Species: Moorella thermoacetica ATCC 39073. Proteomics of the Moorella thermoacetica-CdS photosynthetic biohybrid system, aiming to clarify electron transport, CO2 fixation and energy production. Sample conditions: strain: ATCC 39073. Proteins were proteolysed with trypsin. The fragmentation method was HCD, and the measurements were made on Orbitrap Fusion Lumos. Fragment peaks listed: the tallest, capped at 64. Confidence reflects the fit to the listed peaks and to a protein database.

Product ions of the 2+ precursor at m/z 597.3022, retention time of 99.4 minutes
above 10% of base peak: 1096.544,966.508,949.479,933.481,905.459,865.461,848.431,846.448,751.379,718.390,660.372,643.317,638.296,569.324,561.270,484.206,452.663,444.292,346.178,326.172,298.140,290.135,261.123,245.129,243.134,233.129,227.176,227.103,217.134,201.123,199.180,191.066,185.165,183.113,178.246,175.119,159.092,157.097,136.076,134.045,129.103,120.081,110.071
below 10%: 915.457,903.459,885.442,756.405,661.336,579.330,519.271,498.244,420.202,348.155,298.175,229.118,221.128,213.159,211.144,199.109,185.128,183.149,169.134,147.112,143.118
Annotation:
m/z 175.119: y_1 +R
m/z 444.292: y_4 +GVL
m/z 660.372: y_6 +SE
m/z 846.448: y_7 +W
m/z 933.481: y_8 +S
m/z 1096.544: y_9 +Y
m/z 261.123: b_2 +PY
m/z 348.155: b_3 +S
m/z 233.129: a_2
m/z 136.076: immonium Y
m/z 159.092: immonium W
Putative IDs:
- PYSWSEGVLR (firm)
Modifications: none; Formula: C55H80N14O16; Matched intensity: 27%